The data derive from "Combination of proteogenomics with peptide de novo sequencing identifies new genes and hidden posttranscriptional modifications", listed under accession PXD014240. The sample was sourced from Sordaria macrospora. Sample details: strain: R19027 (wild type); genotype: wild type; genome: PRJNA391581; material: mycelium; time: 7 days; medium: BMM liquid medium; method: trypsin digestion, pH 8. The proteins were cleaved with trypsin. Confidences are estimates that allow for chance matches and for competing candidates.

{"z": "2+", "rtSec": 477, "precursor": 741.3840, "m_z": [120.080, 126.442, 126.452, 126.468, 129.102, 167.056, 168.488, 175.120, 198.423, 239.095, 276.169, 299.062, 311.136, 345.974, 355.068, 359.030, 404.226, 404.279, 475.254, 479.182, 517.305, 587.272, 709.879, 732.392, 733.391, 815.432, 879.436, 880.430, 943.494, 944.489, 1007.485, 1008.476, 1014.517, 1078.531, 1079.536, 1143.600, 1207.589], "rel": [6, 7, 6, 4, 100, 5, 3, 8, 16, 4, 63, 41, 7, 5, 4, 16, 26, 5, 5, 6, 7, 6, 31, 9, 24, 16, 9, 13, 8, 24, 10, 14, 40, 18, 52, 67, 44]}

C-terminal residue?
Arginine, written R.

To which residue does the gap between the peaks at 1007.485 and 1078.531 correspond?
The separation is 71.046, consistent with alanine (A) at residue mass 71.037.

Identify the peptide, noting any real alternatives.
FKQAQM[Oxidation]SQQITR
Conf.: 0.95

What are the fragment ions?
immonium F	120.08
y1	175.12
b2	276.17
b3	404.23
y4	517.31
y6	732.39
y7-CH4SO	815.43
y7	879.44
y8-CH4SO	943.49
y8	1007.49
y9	1078.53

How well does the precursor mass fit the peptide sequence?
Taking 741.3801 as the calculated m/z, the error equals +5.3 ppm.

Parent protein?
Vacuolar ATP synthase subunit E (SMACR_05215, A0A8S8ZQT9), residues 65 to 76.

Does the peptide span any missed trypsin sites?
1; cleavage was missed after K2.